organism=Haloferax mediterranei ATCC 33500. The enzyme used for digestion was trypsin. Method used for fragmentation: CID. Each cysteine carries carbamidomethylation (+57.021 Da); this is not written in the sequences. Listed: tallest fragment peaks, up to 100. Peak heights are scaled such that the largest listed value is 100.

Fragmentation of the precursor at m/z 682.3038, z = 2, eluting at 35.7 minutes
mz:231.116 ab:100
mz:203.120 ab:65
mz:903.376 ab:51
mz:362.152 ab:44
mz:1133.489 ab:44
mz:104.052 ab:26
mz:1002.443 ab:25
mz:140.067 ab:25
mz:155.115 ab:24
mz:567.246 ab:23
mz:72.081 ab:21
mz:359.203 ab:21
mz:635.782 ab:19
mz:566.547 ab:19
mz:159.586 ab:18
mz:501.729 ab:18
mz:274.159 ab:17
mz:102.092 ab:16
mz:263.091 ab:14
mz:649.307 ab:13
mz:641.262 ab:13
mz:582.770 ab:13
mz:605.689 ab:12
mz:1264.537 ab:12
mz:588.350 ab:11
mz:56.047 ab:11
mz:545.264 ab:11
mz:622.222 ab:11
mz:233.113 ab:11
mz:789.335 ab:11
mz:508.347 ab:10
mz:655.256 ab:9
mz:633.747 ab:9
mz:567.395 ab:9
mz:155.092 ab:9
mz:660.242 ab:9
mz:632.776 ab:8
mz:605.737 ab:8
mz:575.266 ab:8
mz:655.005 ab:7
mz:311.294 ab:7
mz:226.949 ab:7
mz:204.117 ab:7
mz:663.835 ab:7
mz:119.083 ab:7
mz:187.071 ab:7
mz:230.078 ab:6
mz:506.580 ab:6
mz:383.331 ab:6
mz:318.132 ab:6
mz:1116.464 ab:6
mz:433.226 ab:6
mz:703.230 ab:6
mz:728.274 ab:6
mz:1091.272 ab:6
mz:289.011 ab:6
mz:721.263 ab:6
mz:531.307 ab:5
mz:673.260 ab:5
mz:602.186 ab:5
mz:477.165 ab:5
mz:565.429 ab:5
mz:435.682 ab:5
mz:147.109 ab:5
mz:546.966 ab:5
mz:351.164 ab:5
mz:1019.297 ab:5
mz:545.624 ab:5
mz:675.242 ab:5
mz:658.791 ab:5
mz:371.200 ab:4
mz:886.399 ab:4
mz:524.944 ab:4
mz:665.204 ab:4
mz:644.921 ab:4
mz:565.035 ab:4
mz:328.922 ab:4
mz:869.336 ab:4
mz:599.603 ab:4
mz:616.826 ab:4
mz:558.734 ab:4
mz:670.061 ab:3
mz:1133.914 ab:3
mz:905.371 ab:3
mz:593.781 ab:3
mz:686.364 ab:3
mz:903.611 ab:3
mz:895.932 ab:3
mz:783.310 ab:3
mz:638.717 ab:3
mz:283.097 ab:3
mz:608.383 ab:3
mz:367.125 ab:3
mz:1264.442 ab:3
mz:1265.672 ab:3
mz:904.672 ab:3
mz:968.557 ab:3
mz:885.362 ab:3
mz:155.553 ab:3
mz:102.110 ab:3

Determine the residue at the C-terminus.
Arginine, R.

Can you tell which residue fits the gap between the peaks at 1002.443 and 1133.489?
Observed 131.046, residue mass 131.040, matched to methionine (M).

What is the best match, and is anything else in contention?
VMMVNDEADSPR
Assignment confidence: 99%

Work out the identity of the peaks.
72.081 (immonium V), 104.052 (immonium M), 187.071 (internal AD), 203.120 (a2), 230.078 (internal ND), 231.116 (b2), 359.203 (y3), 362.152 (b3), 501.729 (y9++), 545.264 (y5), 558.734 (y10-NH3++), 567.246 (y10++), 575.266 (b5), 632.776 (y11++), 673.260 (b6-NH3), 789.335 (y7), 885.362 (y8-H2O), 903.376 (y8), 1002.443 (y9), 1116.464 (y10-NH3), 1133.489 (y10), 1264.537 (y11)